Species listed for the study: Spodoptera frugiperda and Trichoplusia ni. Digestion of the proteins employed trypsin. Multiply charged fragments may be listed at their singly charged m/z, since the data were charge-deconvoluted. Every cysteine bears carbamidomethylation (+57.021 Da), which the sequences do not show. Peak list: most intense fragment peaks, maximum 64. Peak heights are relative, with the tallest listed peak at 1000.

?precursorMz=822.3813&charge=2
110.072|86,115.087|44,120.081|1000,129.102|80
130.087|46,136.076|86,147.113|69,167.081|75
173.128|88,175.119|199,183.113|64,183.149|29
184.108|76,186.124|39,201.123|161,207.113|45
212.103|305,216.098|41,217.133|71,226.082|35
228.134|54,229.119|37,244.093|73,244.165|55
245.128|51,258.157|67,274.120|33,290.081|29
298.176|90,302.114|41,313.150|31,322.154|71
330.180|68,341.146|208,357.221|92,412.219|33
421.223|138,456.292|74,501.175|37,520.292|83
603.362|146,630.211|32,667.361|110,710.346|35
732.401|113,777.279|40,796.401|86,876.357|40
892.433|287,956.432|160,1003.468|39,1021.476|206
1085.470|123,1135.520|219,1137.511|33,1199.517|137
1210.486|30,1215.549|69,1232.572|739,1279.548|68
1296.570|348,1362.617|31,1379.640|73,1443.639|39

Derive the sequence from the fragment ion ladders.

Since the precursor at m/z 822.3813 has charge 2+, its neutral mass is 1642.748 Da.

y ladder as read from the C-terminus, with water plus a proton (19.018) as the base:
y1 175.119: +156.101 = R
y2 322.154: +147.035 = M(+15.99)
y3 421.223: +99.069 = V
y4 520.292: +99.069 = V
y5 667.361: +147.069 = F
y6 796.401: +129.040 = E
y7 956.432: +160.031 = C(+57.02)
y8 1085.470: +129.038 = E
y9 1199.517: +114.047 = N
y10 1296.570: +97.053 = P
y11 1443.639: +147.069 = F
Gap between the last y ion and the whole peptide (MH+): 200.12 = perhaps L/I + S, or T + V (order unknown)

Partial sequence: [200.12]FPNECEFVVM(ox)R.

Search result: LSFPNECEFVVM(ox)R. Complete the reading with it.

200.12 Da is LS, whose residues add up to 200.116.
The whole peptide comes to 1642.748 Da, against 1642.748 measured.

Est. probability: 99%
Identified fragments: 120.081: imm F, 173.128: a2, 175.119: y1, 183.113: b2-H2O, 184.108: internal-PN-CO, 201.123: b2, 212.103: internal-PN, 216.098: internal-NE-CO, 217.133: internal-FP-CO, 226.082: internal-NE-H2O, 244.093: internal-NE, 245.128: internal-FP, 258.157: y2-CH4SO, 290.081: internal-EC, 322.154: y2, 330.180: b3-H2O, 341.146: internal-PNE, 357.221: y3-CH4SO, 421.223: y3, 456.292: y4-CH4SO, 501.175: internal-PNEC, 520.292: y4, 603.362: y5-CH4SO, 667.361: y5, 732.401: y6-CH4SO, 796.401: y6, 892.433: y7-CH4SO, 956.432: y7, 1021.476: y8-CH4SO, 1085.470: y8, 1135.520: y9-CH4SO, 1199.517: y9, 1232.572: y10-CH4SO, 1279.548: y10-NH3, 1296.570: y10, 1379.640: y11-CH4SO, 1443.639: y11